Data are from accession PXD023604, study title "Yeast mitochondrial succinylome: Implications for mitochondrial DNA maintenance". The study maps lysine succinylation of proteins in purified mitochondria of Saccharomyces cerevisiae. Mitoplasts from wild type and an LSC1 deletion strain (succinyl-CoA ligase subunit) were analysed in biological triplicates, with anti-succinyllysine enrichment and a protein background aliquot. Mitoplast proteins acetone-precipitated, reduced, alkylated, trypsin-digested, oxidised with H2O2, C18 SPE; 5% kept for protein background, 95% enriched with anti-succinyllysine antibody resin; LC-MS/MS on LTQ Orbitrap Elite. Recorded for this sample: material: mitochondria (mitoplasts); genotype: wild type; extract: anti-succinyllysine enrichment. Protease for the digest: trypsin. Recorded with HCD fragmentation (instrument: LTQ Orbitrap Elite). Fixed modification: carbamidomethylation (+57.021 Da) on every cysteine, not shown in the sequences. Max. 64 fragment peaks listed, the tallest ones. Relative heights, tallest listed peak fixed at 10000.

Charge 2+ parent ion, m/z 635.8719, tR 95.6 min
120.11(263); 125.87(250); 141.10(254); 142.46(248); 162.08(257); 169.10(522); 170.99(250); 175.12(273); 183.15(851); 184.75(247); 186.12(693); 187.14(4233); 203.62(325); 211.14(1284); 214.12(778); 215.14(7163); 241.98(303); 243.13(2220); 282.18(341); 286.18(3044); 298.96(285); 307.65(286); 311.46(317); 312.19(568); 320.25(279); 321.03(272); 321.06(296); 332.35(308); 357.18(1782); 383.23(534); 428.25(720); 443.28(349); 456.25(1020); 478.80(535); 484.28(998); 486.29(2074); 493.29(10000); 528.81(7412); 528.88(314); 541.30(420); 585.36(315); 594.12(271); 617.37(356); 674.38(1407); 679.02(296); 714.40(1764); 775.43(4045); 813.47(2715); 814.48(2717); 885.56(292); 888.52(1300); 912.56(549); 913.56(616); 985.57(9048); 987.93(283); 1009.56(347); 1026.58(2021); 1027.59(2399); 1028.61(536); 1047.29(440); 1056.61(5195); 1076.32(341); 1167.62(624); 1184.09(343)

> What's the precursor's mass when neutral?
Neutral mass: 1269.729 Da; formula: (m/z − 1.00728) × 2.

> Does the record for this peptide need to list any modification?
Yes, it bears succinylation on K10.

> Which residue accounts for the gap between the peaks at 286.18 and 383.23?
A residue mass of 97.05, that of proline (P), matches the observed gap of 97.05.

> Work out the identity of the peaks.
493.29 -> y8++, 985.57 -> y8, 528.81 -> y9++, 215.14 -> b2, 1056.61 -> y9, 187.14 -> a2, 775.43 -> y6, 286.18 -> b3, 674.38 -> y5, 888.52 -> y7, 211.14 -> PI internal, 484.28 -> y8-H2O++, 183.15 -> PI-CO internal, 312.19 -> PIT internal, 383.23 -> b4, 169.10 -> AP internal, 617.37 -> y4, 282.18 -> IAP internal, 175.12 -> y1, 141.10 -> AP-CO internal

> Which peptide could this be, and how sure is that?
TIAPITGTIK[+100.0160]R
Estimated confidence: 0.99

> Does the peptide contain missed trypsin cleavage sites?
None.

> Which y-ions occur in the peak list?
y1, y4, y5, y6, y7, y8 and y9.

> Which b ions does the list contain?
b2, b3 and b4.

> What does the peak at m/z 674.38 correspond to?
Ion: y5. m/z: 674.38. Corresponds to the last 5 residues (GTIKR), charge 1+.